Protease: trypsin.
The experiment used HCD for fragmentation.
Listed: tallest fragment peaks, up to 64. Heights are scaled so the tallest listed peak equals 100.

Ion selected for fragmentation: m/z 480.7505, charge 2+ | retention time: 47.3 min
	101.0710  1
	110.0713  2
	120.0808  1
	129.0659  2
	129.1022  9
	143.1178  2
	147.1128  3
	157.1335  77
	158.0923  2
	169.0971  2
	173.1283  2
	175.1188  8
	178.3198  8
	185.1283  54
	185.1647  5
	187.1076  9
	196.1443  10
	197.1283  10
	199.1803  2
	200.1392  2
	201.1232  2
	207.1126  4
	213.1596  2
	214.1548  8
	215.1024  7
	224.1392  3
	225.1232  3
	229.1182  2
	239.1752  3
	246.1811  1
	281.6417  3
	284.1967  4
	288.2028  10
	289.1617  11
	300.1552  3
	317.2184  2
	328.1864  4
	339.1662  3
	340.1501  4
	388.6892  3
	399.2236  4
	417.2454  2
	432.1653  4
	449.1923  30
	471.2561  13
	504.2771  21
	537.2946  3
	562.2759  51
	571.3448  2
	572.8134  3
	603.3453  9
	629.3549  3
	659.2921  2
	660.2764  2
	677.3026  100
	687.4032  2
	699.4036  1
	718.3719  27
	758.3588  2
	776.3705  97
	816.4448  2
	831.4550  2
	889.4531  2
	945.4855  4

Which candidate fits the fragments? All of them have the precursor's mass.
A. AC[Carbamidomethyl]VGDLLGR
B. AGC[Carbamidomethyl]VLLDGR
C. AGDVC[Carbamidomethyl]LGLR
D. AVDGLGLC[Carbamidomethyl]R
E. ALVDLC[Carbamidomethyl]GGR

Option E, ALVDLC[Carbamidomethyl]GGR. Matched b and y ion counts: 2 for A, 3 for B, 4 for C, 2 for D and 12 for E.

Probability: 99%
Fragment ions: 157.1335 (a(2)), 158.0923 (y(1)-NH3), 175.1188 (y(1)), 185.1283 (b(2)), 185.1647 (internal LV-CO), 187.1076 (internal VD-CO), 201.1232 (internal DL-CO), 213.1596 (internal LV), 215.1024 (internal VD), 229.1182 (internal DL), 281.6417 (y(5)^2), 284.1967 (b(3)), 289.1617 (y(3)), 328.1864 (internal LVD), 388.6892 (y(7)^2), 399.2236 (b(4)), 432.1653 (y(4)-NH3), 449.1923 (y(4)), 562.2759 (y(5)), 659.2921 (y(6)-H2O), 660.2764 (y(6)-NH3), 677.3026 (y(6)), 758.3588 (y(7)-H2O), 776.3705 (y(7)), 889.4531 (y(8))
Likely interfering peptide: ALIAKEEGDVVAVK (3+), giving 147.1128 (y(1)), 246.1811 (y(2)), 317.2184 (y(3)), 687.4032 (y(7)), 816.4448 (y(8)), 945.4855 (y(9))